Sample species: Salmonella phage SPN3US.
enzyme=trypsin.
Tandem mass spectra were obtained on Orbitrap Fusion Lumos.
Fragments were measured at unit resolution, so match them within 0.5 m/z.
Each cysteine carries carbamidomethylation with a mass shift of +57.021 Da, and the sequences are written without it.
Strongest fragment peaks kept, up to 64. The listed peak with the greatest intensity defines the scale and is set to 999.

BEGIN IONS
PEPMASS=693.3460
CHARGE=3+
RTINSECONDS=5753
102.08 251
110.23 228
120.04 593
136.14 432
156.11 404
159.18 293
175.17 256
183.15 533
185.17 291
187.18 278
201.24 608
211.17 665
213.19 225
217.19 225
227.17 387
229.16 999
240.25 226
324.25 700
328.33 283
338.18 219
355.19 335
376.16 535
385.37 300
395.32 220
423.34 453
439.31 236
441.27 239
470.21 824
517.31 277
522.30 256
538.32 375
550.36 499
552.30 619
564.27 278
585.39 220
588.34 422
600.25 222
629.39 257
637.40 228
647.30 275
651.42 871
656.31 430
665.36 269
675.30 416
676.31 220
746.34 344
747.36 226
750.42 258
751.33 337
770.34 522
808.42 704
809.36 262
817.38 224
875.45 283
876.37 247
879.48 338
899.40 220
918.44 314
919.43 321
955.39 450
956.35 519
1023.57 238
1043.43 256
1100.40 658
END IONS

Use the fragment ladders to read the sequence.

For the precursor at m/z 693.3460 in charge state 3+, the neutral mass is 2077.016 Da.

The y series goes from the C-terminus, and its starting value is water plus a proton (19.018):
y1 156.11: +137.09 = H
y2 227.17: +71.06 = A
y3 355.19: +128.02 = K/Q
y4 470.21: +115.02 = D
y5 656.31: +186.10 = W
y6 770.34: +114.03 = N
y7 899.40: +129.06 = E
y8 956.35: +56.95 = G
y9 1043.43: +87.08 = S
y10 1100.40: +56.97 = G
Mass difference, last y ion to MH+: 977.62 = a stretch of undetermined residues

From the N-terminus, the b series, with one proton (1.007) as its origin:
b2 229.16: +228.15 = a gap (could be D + L/I, or E + V, or M + P, or N + N, in either order)
b3 328.33: +99.17 = V
b5 538.32: +209.99 = a gap (could be L/I + P, in either order)
b6 651.42: +113.10 = L/I
b7 750.42: +99.00 = V
b8 879.48: +129.06 = E

The complement of y 1100.40 lies 99.15 from b 879.48: V

Reading, N- to C-terminus: {228.15}V{209.99}LVEVGSGENWD(K/Q)AH (unresolved stretches are given as masses). L stands for leucine or isoleucine, which have the same mass.

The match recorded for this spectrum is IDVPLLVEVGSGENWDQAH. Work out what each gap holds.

ID accounts for the 228.15 gap (calc. 228.111).
PL accounts for the 209.99 gap (calc. 210.137).
The peptide's calculated mass is 2077.012 Da.

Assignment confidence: 99%
Peak identities: y1 = 156.11; y2 = 227.17; y3 = 355.19; y4 = 470.21; y5 = 656.31; y6 = 770.34; y7 = 899.40; y8 = 956.35; y9 = 1043.43; y9++ = 522.30; y10 = 1100.40; y11++ = 600.25; b2 = 229.16; b3 = 328.33; b4++ = 213.19; b5 = 538.32; b6 = 651.42; b7 = 750.42; b8 = 879.48; y3-NH3 = 338.18; immonium H = 110.23; immonium W = 159.18